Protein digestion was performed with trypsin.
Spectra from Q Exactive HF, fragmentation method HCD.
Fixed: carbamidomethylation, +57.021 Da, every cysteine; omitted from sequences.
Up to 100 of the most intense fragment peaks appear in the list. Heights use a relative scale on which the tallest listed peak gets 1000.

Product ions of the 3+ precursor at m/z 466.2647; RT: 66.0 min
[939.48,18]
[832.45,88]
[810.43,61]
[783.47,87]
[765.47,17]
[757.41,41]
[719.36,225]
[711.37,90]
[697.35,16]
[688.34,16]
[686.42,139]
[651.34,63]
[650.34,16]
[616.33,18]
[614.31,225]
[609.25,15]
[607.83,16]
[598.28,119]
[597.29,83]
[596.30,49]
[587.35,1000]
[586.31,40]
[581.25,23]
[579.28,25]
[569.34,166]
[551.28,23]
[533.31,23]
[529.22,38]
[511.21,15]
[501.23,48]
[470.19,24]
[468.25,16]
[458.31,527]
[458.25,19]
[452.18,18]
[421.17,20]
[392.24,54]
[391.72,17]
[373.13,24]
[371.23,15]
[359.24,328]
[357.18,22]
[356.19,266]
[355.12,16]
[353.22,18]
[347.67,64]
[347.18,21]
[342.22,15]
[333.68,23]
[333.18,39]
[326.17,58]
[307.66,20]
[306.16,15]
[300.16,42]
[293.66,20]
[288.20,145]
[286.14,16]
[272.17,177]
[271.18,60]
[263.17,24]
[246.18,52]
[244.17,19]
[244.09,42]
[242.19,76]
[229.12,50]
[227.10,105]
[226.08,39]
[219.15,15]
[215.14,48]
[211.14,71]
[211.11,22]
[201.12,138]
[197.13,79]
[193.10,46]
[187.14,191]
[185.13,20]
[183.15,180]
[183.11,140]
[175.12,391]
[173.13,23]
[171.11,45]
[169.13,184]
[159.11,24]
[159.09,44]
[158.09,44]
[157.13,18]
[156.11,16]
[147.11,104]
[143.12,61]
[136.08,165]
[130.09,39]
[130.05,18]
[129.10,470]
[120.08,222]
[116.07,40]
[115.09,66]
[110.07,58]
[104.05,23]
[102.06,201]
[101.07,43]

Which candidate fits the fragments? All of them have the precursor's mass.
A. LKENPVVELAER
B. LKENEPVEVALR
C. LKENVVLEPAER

B.

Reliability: 95%
Labelled peaks: {"102.06": "Imm-E", "143.12": "int. VA-CO", "157.13": "int. AL-CO", "158.09": "y1-NH3+", "169.13": "int. PV-CO", "171.11": "int. VA", "175.12": "y1+", "185.13": "int. AL", "197.13": "int. PV", "201.12": "int. VE-CO", "211.11": "int. VE-H2O", "226.08": "int. EN-H2O", "227.10": "int. EP", "229.12": "int. VE", "242.19": "b2+", "244.09": "int. EN", "271.18": "y2-NH3+", "288.20": "y2+", "300.16": "int. EVA", "307.66": "b5++", "326.17": "int. EPV", "342.22": "y3-NH3+", "347.18": "b6-H2O++", "347.67": "b6-NH3++", "353.22": "b3-H2O+", "355.12": "int. ENE-H2O", "356.19": "b6++", "359.24": "y3+", "371.23": "b3+", "373.13": "int. ENE", "392.24": "y7++", "458.31": "y4+", "470.19": "int. ENEP", "501.23": "int. KENE", "569.34": "y5-H2O+", "586.31": "a5+", "587.35": "y5+", "596.30": "b5-H2O+", "614.31": "b5+", "686.42": "y6+", "711.37": "b6+", "783.47": "y7+", "810.43": "b7+", "939.48": "b8+"}